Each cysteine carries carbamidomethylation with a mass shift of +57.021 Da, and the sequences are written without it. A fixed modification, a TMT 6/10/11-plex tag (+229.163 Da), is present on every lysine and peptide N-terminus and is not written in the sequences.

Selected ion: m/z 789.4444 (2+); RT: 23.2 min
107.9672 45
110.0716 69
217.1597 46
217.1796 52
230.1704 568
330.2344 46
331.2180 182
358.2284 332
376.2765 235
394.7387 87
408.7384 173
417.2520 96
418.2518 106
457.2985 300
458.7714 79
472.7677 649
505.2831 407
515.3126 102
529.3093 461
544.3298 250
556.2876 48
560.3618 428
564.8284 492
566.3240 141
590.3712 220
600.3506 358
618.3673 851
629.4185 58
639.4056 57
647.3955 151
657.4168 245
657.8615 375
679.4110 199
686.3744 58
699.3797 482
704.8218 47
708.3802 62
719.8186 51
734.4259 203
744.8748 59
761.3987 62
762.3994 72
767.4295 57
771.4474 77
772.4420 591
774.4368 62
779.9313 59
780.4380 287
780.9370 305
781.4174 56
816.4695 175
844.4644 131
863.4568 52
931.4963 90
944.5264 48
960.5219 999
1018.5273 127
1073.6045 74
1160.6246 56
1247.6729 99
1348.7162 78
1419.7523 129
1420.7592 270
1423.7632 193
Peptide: TSSLPESSPSK, probability 99%
Chemical formula: C62[13C]8H118N14[15N]2O24; Theoretical neutral mass: 1576.8714 Da; Precursor error: +1.8 ppm; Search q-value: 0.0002; Protein match: LIM domain and actin-binding protein 1 (Lima1, F1LR10); Location: 365-375; Observed mass: 1576.874 Da
Explained peaks:
- 230.1704: cleaved tag
- 331.2180: b1
- 376.2765: y1
- 418.2518: b2
- 505.2831: b3
- 560.3618: y3
- 590.3712: a4
- 600.3506: b4-H2O
- 618.3673: b4
- 647.3955: y4
- 734.4259: y5
- 780.4380: prec-H2O(2+)
- 780.9370: prec-NH3(2+)
- 816.4695: a6
- 844.4644: b6
- 931.4963: b7
- 960.5219: y7
- 1018.5273: b8
- 1073.6045: y8
- 1247.6729: y10

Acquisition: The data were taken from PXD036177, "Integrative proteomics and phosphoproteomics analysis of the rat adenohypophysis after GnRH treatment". Sampled organism(s): Rattus norvegicus. The sample: material: adenohypophysis; multiplexed conditions: negative control and GnRH (gonadorelin) treated. The digest was prepared with trypsin. Mass spectrometer Q Exactive HF, fragmentation HCD.